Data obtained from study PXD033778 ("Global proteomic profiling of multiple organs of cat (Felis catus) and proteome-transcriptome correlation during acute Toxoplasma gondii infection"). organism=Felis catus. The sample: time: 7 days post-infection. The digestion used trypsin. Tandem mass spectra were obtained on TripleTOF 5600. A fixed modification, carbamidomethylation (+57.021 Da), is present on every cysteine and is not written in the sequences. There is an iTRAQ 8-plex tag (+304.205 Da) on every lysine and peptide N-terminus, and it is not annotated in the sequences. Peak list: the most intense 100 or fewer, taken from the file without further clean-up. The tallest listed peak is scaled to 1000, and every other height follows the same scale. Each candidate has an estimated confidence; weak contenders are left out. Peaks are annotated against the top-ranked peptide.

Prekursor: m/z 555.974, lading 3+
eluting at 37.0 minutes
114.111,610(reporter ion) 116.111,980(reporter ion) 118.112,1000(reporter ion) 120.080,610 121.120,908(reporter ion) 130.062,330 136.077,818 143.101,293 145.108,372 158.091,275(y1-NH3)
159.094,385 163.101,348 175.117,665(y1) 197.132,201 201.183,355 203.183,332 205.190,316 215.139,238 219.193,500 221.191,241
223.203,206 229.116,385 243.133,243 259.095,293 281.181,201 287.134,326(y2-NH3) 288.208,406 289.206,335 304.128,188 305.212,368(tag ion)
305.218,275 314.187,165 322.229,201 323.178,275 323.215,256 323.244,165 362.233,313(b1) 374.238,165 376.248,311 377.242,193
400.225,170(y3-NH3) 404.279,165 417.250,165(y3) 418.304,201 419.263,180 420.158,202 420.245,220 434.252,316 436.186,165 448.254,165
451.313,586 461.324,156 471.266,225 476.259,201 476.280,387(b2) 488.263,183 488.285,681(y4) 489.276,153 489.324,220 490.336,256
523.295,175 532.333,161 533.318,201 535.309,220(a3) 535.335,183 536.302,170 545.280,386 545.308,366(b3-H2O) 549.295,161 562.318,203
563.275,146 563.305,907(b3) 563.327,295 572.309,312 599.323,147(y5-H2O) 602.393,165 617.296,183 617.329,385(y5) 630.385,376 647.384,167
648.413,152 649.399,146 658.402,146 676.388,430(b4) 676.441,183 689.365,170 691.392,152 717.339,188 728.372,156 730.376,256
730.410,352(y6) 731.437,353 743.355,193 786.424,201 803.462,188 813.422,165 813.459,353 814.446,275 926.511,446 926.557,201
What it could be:
1) GNSIIM[Oxidation]LEALER - 0.99
Elemental formula: C64[13C]7H124N19[15N]O23S
Theoretical neutral mass: 1664.9074 Da
Matched intensity: 32%
Backbone bonds with an ion: 9 of 11
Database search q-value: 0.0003
Measured neutral mass: 1664.900 Da